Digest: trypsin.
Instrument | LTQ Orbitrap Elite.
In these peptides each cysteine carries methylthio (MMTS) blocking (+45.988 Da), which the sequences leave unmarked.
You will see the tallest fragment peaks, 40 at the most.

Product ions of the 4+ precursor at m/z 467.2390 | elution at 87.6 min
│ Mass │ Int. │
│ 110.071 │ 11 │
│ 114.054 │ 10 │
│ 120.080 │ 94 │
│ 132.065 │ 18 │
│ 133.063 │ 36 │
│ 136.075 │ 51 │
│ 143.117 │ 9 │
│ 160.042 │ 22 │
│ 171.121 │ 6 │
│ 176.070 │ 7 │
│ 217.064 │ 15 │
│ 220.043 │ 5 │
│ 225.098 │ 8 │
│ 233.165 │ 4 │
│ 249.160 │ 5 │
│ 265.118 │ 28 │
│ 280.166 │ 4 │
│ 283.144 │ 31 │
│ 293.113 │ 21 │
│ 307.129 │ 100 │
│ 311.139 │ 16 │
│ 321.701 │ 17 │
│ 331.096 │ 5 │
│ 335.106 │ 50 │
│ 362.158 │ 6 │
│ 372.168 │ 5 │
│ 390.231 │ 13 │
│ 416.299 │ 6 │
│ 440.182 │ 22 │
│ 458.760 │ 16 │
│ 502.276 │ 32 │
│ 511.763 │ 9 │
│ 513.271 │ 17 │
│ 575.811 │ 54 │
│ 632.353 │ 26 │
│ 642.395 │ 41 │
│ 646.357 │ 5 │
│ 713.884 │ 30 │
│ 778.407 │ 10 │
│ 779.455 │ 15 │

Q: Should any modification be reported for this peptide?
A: No reportable modification.

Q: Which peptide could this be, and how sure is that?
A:
1. FYEYLFSHHPELRK | 0.99

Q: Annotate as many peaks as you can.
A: 416.30 = y3 | 642.40 = y5 | 321.70 = y5^2 | 779.46 = y6 | 390.23 = y6^2 | 458.76 = y7^2 | 502.28 = y8^2 | 575.81 = y9^2 | 632.35 = y10^2 | 713.88 = y11^2 | 778.41 = y12^2 | 311.14 = b2 | 440.18 = b3 | 283.14 = a2 | 225.10 = internal-SH | 265.12 = internal-YE-CO | 293.11 = internal-YE | 362.16 = internal-SHH | 372.17 = internal-FSH | 110.07 = imm(H) | 120.08 = imm(F) | 136.08 = imm(Y)

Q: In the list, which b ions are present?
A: b2 and b3.

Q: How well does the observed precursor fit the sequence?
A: +0.4 ppm, based on a calculated m/z of 467.2388.

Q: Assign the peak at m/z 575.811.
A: m/z 575.811 is labelled y9^2, which refers to the last 9 residues (FSHHPELRK), charge 2+.